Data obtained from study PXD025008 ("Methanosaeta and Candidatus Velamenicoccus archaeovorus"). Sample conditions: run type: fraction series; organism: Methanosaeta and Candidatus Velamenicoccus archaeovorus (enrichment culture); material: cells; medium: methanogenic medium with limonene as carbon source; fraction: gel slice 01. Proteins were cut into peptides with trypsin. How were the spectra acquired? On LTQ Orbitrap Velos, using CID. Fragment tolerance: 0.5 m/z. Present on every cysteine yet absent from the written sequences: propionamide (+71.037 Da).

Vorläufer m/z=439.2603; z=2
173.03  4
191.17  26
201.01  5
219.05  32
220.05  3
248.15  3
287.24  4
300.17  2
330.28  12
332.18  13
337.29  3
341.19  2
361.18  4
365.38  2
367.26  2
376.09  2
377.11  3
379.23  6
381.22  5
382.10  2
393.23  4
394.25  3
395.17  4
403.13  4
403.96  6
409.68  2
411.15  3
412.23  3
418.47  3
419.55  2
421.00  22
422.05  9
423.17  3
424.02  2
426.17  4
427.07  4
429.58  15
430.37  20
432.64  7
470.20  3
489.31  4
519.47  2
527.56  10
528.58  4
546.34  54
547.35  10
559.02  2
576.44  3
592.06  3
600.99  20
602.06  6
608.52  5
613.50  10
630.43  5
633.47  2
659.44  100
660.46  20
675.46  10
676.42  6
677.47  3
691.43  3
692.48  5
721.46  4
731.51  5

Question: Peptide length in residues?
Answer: The peptide has 8 residues.

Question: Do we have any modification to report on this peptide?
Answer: No.

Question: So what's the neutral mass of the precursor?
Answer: Mass (neutral) 876.506 Da, computed as (m/z − 1.00728) × 2.

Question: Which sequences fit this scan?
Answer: AFIGQLTK
Reliability: 99%
Next best: none

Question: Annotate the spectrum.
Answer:
a2: 191.17
b2: 219.05
y2: 248.15
y6^2: 330.28
b3: 332.18
parent-H2O^2: 430.37
y5: 546.34
y5 M+1: 547.35
b6: 630.43
y6: 659.44
y6 M+1: 660.46
b7: 731.51

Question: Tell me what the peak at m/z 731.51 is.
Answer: That peak, m/z 731.51, is b7: the first 7 residues (AFIGQLT), charge 1+.

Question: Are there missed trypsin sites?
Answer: Zero.

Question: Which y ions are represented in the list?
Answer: y2, y5 and y6.